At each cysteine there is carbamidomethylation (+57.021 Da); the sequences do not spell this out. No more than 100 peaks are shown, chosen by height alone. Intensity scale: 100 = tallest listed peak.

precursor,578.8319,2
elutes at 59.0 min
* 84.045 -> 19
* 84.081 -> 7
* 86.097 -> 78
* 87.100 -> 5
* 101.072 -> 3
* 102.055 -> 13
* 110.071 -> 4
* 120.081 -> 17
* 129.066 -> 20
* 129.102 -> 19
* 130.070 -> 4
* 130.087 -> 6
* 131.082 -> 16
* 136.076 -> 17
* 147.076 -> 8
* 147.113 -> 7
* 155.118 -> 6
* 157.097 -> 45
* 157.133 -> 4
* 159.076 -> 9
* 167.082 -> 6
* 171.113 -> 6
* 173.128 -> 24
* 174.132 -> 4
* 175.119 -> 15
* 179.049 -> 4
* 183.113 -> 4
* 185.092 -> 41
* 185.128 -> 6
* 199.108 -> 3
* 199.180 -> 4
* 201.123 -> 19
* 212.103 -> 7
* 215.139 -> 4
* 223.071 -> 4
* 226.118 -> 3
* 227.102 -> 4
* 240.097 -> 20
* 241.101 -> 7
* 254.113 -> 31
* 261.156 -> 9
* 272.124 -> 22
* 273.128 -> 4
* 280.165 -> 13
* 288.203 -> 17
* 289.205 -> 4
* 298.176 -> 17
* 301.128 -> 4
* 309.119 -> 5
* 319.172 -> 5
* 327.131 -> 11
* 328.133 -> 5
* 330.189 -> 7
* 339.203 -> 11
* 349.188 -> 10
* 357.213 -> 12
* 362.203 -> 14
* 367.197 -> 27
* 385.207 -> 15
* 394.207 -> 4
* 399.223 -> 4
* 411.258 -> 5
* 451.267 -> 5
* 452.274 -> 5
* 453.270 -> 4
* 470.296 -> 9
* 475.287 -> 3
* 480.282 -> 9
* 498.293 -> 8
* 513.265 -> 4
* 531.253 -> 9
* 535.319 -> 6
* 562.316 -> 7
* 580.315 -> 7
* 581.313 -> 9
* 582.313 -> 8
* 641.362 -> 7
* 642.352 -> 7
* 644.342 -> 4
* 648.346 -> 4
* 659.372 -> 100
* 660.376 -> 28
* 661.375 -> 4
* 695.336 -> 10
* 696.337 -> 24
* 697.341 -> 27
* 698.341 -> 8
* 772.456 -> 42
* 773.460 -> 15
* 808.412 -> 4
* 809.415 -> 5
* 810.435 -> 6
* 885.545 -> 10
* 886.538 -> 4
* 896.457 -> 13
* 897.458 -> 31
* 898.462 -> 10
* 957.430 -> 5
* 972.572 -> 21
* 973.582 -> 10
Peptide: SPSILPSITNK
Confidence: very high
Formula: C51H89N13O17 | Mass error: -0.6 ppm | Bond coverage: 10 of 10 | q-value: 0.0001 | Protein: Branched-chain amino acid aminotransferase (GL50803_006184, E2RU99) | Position in protein: 253-263 | Organism: Giardia intestinalis | Observed mass: 1155.649 Da | Order taken from the database: none
What each peak is: 659.372 [y6], 86.097 [imm L/I], 157.097 [a2], 772.456 [y7], 185.092 [b2], 254.113 [b3-H2O], 660.376 [y6 isotope], 367.197 [b4-H2O], 173.128 [internal-SI-CO], 272.124 [b3], 972.572 [y9], 201.123 [internal-SI], 129.102 [y1-H2O], 298.176 [internal-PSI], 385.207 [b4], 773.460 [y7 isotope], 362.203 [y3], 280.165 [internal-PSI-H2O], 357.213 [a4], 885.545 [y8], 973.582 [y9 isotope], 480.282 [b5-H2O], 261.156 [y2], 470.296 [a5], 498.293 [b5], 84.081 [imm K-NH3], 147.113 [y1], 562.316 [y5], 330.189 [y6 2+], 641.362 [y6-H2O], 167.082 [b2-H2O], 130.087 [y1-NH3], 535.319 [y10 2+], 87.100 [imm L/I isotope], 411.258 [internal-PSIL], 661.375 [y6 2nd isotope], 399.223 [internal-PSIT], 183.113 [internal-SI-H2O], 273.128 [b3 isotope], 174.132 [internal-SI-CO isotope], 513.265 [internal-PSITN], 215.139 [internal-IT], 475.287 [y4]

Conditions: Source species: Giardia lamblia ATCC 50803. Sample details: material: trophozoite cells; medium: TYI-S-33; strain: WB-C6; genotype: parental, metronidazole sensitive. The digesting enzyme was trypsin. Instrument used: Q Exactive Plus. Fragmentation used: HCD.